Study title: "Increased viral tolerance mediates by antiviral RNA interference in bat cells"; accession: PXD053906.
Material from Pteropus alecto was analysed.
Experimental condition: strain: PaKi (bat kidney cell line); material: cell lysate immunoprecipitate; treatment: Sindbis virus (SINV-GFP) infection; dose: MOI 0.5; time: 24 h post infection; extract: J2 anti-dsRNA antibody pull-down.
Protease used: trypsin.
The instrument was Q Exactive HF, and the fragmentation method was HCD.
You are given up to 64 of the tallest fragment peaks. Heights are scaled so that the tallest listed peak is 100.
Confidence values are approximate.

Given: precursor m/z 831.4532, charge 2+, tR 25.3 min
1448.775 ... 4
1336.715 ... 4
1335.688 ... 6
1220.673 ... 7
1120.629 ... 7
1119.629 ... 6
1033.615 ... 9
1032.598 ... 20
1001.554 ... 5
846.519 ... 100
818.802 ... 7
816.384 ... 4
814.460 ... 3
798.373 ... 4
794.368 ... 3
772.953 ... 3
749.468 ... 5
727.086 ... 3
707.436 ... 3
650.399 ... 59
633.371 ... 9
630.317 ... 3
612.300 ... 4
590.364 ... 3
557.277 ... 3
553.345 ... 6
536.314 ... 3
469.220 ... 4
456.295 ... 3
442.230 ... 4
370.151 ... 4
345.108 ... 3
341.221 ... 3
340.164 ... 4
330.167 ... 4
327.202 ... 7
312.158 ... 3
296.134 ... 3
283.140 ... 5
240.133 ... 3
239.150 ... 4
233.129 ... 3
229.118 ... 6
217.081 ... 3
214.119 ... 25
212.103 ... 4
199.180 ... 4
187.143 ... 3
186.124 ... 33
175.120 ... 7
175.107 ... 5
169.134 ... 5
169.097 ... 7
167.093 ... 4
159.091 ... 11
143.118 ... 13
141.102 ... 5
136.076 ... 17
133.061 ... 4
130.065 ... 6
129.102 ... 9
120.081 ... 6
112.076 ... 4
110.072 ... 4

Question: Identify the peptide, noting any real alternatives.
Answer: NVLDTSWPVPPPALR, probability 99%

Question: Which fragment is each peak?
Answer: 846.519 = y8; 650.399 = y6; 186.124 = a2; 214.119 = b2; 1032.598 = y9; 159.091 = immonium W; 633.371 = y6-NH3; 175.120 = y1; 1220.673 = y11; 1120.629 = y10 iso1; 169.097 = int(PA); 327.202 = b3; 1119.629 = y10; 1335.688 = y12; 229.118 = int(LD); 553.345 = y5; 749.468 = y7; 141.102 = int(PA-CO); 442.230 = b4; 1448.775 = y13; 330.167 = int(LDT); 612.300 = b6-H2O; 798.373 = b7-H2O; 816.384 = b7; 536.314 = y5-NH3; 456.295 = y4; 217.081 = int(DT); 630.317 = b6

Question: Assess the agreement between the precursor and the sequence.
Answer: With a calculated m/z of 831.4541, the error comes to -1.1 ppm.

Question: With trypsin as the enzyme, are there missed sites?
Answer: Missed cleavages: none.

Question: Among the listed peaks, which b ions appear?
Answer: b2, b3, b4, b6 and b7.

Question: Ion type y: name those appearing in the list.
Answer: y1, y4, y5, y6, y7, y8, y9, y10, y11, y12 and y13.